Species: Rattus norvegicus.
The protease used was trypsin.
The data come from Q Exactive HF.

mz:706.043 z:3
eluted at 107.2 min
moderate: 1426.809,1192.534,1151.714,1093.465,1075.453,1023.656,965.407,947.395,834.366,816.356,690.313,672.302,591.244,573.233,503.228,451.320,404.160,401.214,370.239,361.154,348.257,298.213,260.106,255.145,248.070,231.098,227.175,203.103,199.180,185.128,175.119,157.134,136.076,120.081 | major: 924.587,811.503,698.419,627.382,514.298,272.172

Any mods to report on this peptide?
Yes, it is modified: carbamidomethylation on C4.

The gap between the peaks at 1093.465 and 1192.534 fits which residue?
A residue mass of 99.068, that of valine (V), matches the observed gap of 99.069.

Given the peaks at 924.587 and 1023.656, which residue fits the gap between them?
Spacing 99.069 -> valine (V), residue mass 99.068.

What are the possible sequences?
TESC[Carbamidomethyl]LVSGMQVLLALLEPR (high, 99%)

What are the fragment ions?
157.134 -> internal LA-CO; 175.119 -> y1+; 185.128 -> internal LA; 199.180 -> internal LL-CO; 203.103 -> a2+; 227.175 -> internal LL; 231.098 -> b2+; 248.070 -> internal SC[Carbamidomethyl]; 255.145 -> y2-NH3+; 260.106 -> internal MQ; 272.172 -> y2+; 298.213 -> internal LLA; 361.154 -> internal SC[Carbamidomethyl]L; 401.214 -> y3+; 404.160 -> internal SGMQ; 514.298 -> y4+; 573.233 -> b5-H2O+; 591.244 -> b5+; 627.382 -> y5+; 672.302 -> b6-H2O+; 690.313 -> b6+; 698.419 -> y6+; 811.503 -> y7+; 816.356 -> b8-H2O+; 834.366 -> b8+; 924.587 -> y8+; 947.395 -> b9-H2O+; 965.407 -> b9+; 1023.656 -> y9+; 1075.453 -> b10-H2O+; 1093.465 -> b10+; 1151.714 -> y10+; 1192.534 -> b11+; 1426.809 -> y13+